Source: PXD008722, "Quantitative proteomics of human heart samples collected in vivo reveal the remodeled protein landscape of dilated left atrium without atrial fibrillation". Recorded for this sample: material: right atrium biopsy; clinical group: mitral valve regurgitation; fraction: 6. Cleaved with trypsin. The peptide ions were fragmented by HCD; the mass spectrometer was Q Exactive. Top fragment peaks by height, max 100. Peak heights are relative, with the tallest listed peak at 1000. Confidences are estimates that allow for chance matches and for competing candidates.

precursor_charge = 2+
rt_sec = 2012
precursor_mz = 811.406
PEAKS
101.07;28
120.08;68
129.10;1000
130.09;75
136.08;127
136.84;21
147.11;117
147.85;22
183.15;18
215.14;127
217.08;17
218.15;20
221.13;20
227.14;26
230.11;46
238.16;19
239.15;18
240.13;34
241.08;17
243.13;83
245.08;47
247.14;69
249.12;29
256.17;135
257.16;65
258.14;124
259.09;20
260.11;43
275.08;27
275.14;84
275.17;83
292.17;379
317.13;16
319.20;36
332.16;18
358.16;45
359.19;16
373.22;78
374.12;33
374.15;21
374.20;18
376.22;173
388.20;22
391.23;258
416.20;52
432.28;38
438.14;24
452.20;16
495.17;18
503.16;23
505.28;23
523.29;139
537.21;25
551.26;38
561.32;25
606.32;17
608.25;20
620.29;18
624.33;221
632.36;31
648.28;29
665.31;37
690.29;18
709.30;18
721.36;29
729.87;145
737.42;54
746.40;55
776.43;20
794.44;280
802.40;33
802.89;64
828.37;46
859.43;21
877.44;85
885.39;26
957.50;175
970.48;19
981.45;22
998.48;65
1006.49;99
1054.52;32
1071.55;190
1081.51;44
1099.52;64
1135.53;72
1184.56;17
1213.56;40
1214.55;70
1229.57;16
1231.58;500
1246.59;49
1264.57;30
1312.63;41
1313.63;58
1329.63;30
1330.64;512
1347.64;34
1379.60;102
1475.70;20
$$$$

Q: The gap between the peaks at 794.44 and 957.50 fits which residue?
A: The residue mass of tyrosine (Y) is 163.06, which matches the gap of 163.06.

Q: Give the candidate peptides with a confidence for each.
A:
* YKVC(cam)NYGLTFTQK (prob. 99%)

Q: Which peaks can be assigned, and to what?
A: 101.07 [imm. Q], 120.08 [imm. F], 129.10 [y1-H2O], 130.09 [y1-NH3], 136.08 [imm. Y], 147.11 [y1], 215.14 [int. LT], 221.13 [int. TF-CO], 230.11 [int. TQ], 249.12 [int. TF], 257.16 [y2-H2O], 258.14 [y2-NH3], 260.11 [int. VC(cam)], 275.08 [int. C(cam)N], 275.14 [b2-NH3], 275.17 [y2], 292.17 [b2], 359.19 [y3-NH3], 373.22 [b3-H2O], 374.15 [int. VC(cam)N], 374.20 [b3-NH3], 376.22 [y3], 388.20 [int. KVC(cam)], 391.23 [b3], 438.14 [int. C(cam)NY], 495.17 [int. C(cam)NYG], 505.28 [y4-H2O], 523.29 [y4], 537.21 [int. VC(cam)NY], 551.26 [b4], 606.32 [y5-H2O], 624.33 [y5], 648.28 [b5-NH3], 665.31 [b5], 721.36 [y12-NH3^2], 729.87 [y12^2], 737.42 [y6], 776.43 [y7-H2O], 794.44 [y7], 802.40 [prec-H2O^2], 802.89 [prec-NH3^2], 828.37 [b6], 885.39 [b7], 957.50 [y8], 970.48 [a8], 981.45 [b8-NH3], 998.48 [b8], 1054.52 [y9-NH3], 1071.55 [y9], 1081.51 [b9-H2O], 1099.52 [b9], 1213.56 [y10-H2O], 1214.55 [y10-NH3], 1229.57 [b10-NH3], 1231.58 [y10], 1246.59 [b10], 1312.63 [y11-H2O], 1313.63 [y11-NH3], 1329.63 [b11-H2O], 1330.64 [y11], 1347.64 [b11], 1475.70 [b12]
Looks chimeric with: LEDEEEMNAELTAK/2 at m/z 811.37, with 218.15 [y2], 243.13 [b2], 319.20 [y3], 358.16 [b3], 432.28 [y4], 561.32 [y5], 632.36 [y6], 746.40 [y7], 877.44 [y8], 1006.49 [y9], 1135.53 [y10], 1264.57 [y11], 1379.60 [y12]